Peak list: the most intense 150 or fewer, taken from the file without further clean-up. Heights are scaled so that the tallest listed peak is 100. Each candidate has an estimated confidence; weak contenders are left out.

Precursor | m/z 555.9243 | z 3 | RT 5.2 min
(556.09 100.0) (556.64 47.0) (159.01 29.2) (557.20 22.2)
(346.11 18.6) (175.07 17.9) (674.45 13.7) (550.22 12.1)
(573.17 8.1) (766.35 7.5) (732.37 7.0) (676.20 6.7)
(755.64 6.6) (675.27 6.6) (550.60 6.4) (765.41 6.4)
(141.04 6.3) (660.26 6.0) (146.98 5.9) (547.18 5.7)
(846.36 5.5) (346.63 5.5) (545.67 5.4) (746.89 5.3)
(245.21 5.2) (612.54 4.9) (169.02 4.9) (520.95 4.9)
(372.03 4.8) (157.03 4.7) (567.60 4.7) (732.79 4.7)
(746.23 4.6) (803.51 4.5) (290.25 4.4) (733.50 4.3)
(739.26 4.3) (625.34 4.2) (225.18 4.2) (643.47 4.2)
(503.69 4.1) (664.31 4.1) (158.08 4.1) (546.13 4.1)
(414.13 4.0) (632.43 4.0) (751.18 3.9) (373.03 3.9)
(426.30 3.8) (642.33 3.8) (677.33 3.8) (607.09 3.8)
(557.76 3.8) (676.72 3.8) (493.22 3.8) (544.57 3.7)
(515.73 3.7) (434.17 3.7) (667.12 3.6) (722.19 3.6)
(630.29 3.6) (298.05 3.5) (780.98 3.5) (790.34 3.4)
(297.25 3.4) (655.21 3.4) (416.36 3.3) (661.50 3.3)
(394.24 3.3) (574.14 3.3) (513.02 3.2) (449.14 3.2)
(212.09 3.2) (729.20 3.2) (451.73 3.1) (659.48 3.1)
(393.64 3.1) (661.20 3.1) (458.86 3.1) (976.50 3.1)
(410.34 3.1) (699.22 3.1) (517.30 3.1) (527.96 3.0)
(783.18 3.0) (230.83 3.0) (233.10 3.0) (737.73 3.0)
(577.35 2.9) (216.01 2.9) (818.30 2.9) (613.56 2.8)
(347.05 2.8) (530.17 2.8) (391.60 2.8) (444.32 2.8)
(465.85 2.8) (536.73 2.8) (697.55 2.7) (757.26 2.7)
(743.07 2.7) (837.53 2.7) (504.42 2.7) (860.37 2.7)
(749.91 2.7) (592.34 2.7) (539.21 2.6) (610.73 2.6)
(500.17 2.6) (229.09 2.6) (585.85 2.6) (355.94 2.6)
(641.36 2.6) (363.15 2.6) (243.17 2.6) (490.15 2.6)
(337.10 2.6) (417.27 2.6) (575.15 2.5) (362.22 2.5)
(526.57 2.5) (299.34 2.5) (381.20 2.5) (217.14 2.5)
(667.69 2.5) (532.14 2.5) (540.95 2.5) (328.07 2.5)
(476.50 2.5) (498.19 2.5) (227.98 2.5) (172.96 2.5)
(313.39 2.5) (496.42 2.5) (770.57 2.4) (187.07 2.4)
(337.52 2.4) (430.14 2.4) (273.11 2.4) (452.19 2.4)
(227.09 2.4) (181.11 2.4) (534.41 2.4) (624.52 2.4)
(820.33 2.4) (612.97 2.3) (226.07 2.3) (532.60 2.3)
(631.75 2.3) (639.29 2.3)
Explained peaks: 175.07 y_1 +R, 346.11 y_6++, 820.33 y_7 +E, 503.69 y_8++ +W, 676.20 y_11++ +EES, 573.17 b_5, 660.26 b_6 +S, 846.36 b_7 +W, 141.04 b_2-H2O, 550.22 p-H2O+++, 574.14 b_5 13C, 661.20 b_6 13C
Call: ASREESWESGRSER, 99%
Modified residues: none
Molecular formula: C66H104N24O27
Monoisotopic mass: 1664.7503 Da
Mass error: +0.5 ppm
Intensity explained: 12%
Bond coverage: 6 of 13
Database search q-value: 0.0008
From protein: Putative RNA-binding protein Luc7-like 1 (LUC7L, Q9NQ29)
Location: 331-344
Organism: Homo sapiens

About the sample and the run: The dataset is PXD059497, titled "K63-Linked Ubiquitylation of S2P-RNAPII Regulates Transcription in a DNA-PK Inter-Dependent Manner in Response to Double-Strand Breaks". Sample: Homo sapiens. Experimental condition: strain: U2OS; material: cell lysate immunoprecipitate; treatment: neocarzinostatin; time: 2 h; antibody: S2P-RNAPII; extract: immunoprecipitation, on-bead digestion. Protease used: trypsin. Fragmentation was carried out by HCD, with Orbitrap Fusion Lumos as the instrument. Expect fragment mass errors of up to 0.5 m/z.